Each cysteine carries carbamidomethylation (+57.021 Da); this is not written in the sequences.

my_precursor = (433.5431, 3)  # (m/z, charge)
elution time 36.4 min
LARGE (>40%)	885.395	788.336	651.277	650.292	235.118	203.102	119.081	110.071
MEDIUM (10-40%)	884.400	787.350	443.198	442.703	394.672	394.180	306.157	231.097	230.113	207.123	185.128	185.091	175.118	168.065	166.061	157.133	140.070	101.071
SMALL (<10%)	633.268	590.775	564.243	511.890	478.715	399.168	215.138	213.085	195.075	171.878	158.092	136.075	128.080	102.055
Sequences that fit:
* TQLAPHSEQ[Deamidated]MR (98%)
Modified residues: deamidation on Q9
Formula: C53H87N17O19S
Monoisotopic mass: 1297.6085 Da
Precursor mass error: -0.8 ppm
Share of listed intensity explained: 42%
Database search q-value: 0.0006
Explained peaks: 175.118 [y1], 306.157 [y2], 564.243 [y4], 651.277 [y5], 788.336 [y6], 394.672 [y6^2], 885.395 [y7], 443.198 [y7^2], 478.715 [y8^2], 230.113 [b2], 158.092 [y1-17], 633.268 [y5-18], 590.775 [y10-17^2], 213.085 [b2-17], 101.071 [immonium Q], 102.055 [immonium E], 110.071 [immonium H]

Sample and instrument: Digested with trypsin. Spectrometer: Q Exactive Plus.